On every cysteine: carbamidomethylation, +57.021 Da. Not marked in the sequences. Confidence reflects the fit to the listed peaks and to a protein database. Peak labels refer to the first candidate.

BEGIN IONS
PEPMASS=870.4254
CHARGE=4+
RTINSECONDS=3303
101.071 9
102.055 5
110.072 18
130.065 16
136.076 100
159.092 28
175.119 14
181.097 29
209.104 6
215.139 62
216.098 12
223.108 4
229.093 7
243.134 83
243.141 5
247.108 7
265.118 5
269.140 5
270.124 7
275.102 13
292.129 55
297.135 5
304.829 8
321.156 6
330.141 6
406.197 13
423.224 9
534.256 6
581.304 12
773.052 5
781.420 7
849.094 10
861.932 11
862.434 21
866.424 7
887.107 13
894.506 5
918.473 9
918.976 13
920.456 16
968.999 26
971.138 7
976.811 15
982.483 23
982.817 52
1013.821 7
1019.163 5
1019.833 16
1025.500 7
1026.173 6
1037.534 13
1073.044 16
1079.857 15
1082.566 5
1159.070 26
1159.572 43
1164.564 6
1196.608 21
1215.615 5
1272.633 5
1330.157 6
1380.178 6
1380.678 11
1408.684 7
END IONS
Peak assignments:
* 101.071 = imm. Q
* 102.055 = imm. E
* 110.072 = imm. H
* 136.076 = imm. Y
* 159.092 = imm. W
* 175.119 = y1
* 209.104 = internal AH
* 215.139 = a2
* 216.098 = internal TN
* 229.093 = internal NN
* 243.134 = b2
* 292.129 = internal YQ
* 321.156 = y2-NH3
* 330.141 = internal TNN
* 406.197 = b3
* 534.256 = b4
* 581.304 = y5
* 773.052 = y22 3+
* 781.420 = y7
* 861.932 = y16 2+
* 862.434 = y16 2+ iso1
* 894.506 = y8
* 918.473 = y17 2+
* 918.976 = y17 2+ iso1
* 920.456 = y26 3+
* 968.999 = y18 2+
* 982.483 = y27 3+
* 982.817 = y27 3+ iso1
* 1037.534 = y19 2+
* 1073.044 = y20 2+
* 1082.566 = y10
* 1159.070 = y22 2+
* 1159.572 = y22 2+ iso1
* 1196.608 = y11
* 1215.615 = y23 2+
* 1272.633 = y24 2+
* 1380.178 = y26 2+
* 1380.678 = y26 2+ iso1
* 1408.684 = y13
Sequences that fit:
1. LEYQWTNNIGDAHTIGTRPDNGMLSLGVSYR - 0.99
PTMs: none | Molecular formula: C151H232N44O49S | Calculated mass: 3477.6736 Da | Precursor error: -0.3 ppm | Backbone bonds with an ion: 19 of 30 | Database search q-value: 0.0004 | From protein: Outer membrane protein A (ompA, P0A911) | Location: 160-190 | Taxon: Escherichia coli | Precursor neutral mass: 3477.672 Da

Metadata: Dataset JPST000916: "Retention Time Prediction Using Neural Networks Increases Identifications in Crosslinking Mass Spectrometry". Sample from Escherichia coli. Enzyme used for proteolysis: trypsin. Recorded on Q Exactive.